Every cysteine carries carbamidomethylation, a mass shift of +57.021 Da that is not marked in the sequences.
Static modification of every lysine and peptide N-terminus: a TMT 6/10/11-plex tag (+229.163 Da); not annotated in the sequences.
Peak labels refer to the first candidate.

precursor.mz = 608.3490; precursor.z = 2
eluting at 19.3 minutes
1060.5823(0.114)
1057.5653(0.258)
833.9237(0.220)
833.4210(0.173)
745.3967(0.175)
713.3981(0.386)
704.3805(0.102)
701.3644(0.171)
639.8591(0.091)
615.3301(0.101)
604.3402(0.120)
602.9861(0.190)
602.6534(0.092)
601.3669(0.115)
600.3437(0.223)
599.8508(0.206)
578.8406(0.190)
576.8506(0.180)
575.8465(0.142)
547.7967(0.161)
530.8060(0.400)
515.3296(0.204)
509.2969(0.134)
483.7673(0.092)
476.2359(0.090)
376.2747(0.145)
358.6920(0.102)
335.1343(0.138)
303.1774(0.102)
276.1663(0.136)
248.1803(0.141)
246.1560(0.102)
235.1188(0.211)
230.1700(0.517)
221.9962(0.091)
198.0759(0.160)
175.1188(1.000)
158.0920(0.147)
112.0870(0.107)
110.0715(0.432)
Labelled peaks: 175.12: y1, 230.17: tag ion, 515.33: y4, 701.36: b4, 158.09: y1-NH3, 112.09: Imm-R-NH3
Leading candidate: VEQDQVIR (confidence 90%)
Chemical formula: C49[13C]4H91N14[15N]O17
Precursor error: +1.0 ppm
Bonds covered: 2 of 7
Protein match: Large ribosomal subunit protein bL21 (rplU, A0A6P1ZKK3)
Neutral mass: 1214.683 Da

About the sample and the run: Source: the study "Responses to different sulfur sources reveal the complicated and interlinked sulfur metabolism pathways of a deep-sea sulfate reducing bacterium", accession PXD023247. The sample originates from Oceanidesulfovibrio marinus. Cleaved with trypsin. MS instrument: Q Exactive Plus | fragmentation: HCD.